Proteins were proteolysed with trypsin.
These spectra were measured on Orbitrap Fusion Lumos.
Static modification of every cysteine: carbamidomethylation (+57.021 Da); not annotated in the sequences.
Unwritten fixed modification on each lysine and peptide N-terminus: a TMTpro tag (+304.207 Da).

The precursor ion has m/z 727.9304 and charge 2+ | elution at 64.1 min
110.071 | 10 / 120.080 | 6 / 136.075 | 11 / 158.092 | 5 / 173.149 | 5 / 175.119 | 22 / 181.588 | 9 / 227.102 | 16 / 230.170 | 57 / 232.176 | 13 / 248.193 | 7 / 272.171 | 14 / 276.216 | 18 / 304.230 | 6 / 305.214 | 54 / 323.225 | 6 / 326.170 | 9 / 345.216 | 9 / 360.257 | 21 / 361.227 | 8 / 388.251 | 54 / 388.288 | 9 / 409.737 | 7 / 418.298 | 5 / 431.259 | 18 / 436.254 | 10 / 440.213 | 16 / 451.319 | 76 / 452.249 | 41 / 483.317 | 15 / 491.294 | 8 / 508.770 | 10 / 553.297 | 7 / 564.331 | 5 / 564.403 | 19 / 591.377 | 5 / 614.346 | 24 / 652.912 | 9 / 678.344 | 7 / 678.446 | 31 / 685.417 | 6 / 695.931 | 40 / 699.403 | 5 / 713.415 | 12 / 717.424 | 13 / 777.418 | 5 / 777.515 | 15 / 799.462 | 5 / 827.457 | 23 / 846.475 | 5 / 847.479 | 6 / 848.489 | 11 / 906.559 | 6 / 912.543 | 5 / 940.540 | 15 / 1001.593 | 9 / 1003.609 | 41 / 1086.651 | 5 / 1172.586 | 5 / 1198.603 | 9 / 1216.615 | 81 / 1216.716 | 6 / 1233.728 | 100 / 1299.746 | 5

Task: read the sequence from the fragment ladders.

Neutral precursor mass: 1453.846 Da, from m/z 727.9304 at charge 2+.

y series, read from the C-terminus, starting from water plus a proton (19.018):
y1 451.319: +432.301 = K(+304.21)
y2 564.403: +113.084 = L/I
y3 678.446: +114.043 = N
y4 777.515: +99.069 = V
y5 906.559: +129.044 = E
y6 1003.609: +97.050 = P
Spacing between the final y ion and MH+: 451.24 = M(+15.99) with the terminal +304.21

b ions read from the N-terminal end; the starting point is a proton (1.007):
b1 452.249: +451.242 = M(+15.99) with the terminal +304.21
b3 678.344: +226.095 = a gap consistent with E + P
b4 777.418: +99.074 = V
Subtract the last b ion from the whole peptide (MH+, less water): 659.42 = a stretch of undetermined residues

The match is the peptide M(+15.99)PEVNIK. Its calculated mass is 1453.846 Da. The mass differences alone cannot distinguish L from I.

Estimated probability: 99%
Peak assignments: 305.214 [tag ion], 326.170 [internal PEV], 440.213 [internal PEVN], 451.319 [y1], 452.249 [b1], 553.297 [internal PEVNI], 564.403 [y2], 614.346 [b3-CH4SO], 678.344 [b3], 678.446 [y3], 695.931 [precursor-CH4SO++], 713.415 [b4-CH4SO], 777.418 [b4], 777.515 [y4], 827.457 [b5-CH4SO], 906.559 [y5], 940.540 [b6-CH4SO], 1003.609 [y6]